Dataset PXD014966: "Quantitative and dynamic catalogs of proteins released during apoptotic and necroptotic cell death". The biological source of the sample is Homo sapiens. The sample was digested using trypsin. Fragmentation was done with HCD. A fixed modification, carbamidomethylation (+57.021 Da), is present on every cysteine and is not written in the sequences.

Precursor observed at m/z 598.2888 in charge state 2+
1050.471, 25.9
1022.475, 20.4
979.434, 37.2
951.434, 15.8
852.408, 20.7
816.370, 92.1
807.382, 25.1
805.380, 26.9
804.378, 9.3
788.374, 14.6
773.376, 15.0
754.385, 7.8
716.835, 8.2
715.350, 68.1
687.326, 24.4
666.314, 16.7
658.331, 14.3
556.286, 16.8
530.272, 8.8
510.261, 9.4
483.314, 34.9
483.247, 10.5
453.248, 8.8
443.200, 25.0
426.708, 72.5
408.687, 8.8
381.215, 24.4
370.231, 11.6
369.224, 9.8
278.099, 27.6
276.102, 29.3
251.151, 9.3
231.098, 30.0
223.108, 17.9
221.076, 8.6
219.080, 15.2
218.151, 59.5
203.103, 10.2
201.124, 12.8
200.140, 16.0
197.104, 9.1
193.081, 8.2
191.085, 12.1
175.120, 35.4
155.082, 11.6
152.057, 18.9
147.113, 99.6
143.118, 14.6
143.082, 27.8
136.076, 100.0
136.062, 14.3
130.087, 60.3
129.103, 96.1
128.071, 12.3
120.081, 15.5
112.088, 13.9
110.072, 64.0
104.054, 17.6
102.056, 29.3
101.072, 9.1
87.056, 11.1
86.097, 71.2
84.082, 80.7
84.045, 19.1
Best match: TEIHGGAGGPSGR
Confidence: 90%
Modifications: none
Molecular formula: C48H78N18O18
Theoretical neutral mass: 1194.5741 Da
Precursor mass error: -9.3 ppm
Explained intensity: 27%
From protein: Ubiquitin-conjugating enzyme E2 S (UBE2S, Q16763)
Position in protein: 152-164
Measured neutral mass: 1194.563 Da
Cleavage: one end was not made by the enzyme
Stretches of unproven order: T1-E2, G6-A7, G8-G12
Fragment matches:
1050.471, 25.9 none
1022.475, 20.4 none
979.434, 37.2 none
951.434, 15.8 none
852.408, 20.7 y(10)
816.370, 92.1 none
807.382, 25.1 none
805.380, 26.9 none
804.378, 9.3 none
788.374, 14.6 none
773.376, 15.0 none
754.385, 7.8 none
716.835, 8.2 none
715.350, 68.1 y(9)
687.326, 24.4 none
666.314, 16.7 b(7)
658.331, 14.3 y(8)
556.286, 16.8 none
530.272, 8.8 y(6)
510.261, 9.4 none
483.314, 34.9 none
483.247, 10.5 y(11) 2+
453.248, 8.8 none
443.200, 25.0 none
426.708, 72.5 y(10) 2+
408.687, 8.8 none
381.215, 24.4 none
370.231, 11.6 none
369.224, 9.8 none
278.099, 27.6 none
276.102, 29.3 none
251.151, 9.3 none
231.098, 30.0 b(2)
223.108, 17.9 none
221.076, 8.6 none
219.080, 15.2 none
218.151, 59.5 none
203.103, 10.2 a(2)
201.124, 12.8 none
200.140, 16.0 none
197.104, 9.1 none
193.081, 8.2 none
191.085, 12.1 none
175.120, 35.4 y(1)
155.082, 11.6 none
152.057, 18.9 none
147.113, 99.6 none
143.118, 14.6 none
143.082, 27.8 none
136.076, 100.0 none
136.062, 14.3 none
130.087, 60.3 none
129.103, 96.1 none
128.071, 12.3 none
120.081, 15.5 none
112.088, 13.9 immonium R-NH3
110.072, 64.0 immonium H
104.054, 17.6 none
102.056, 29.3 immonium E
101.072, 9.1 none
87.056, 11.1 none
86.097, 71.2 immonium L/I
84.082, 80.7 none
84.045, 19.1 immonium E-H2O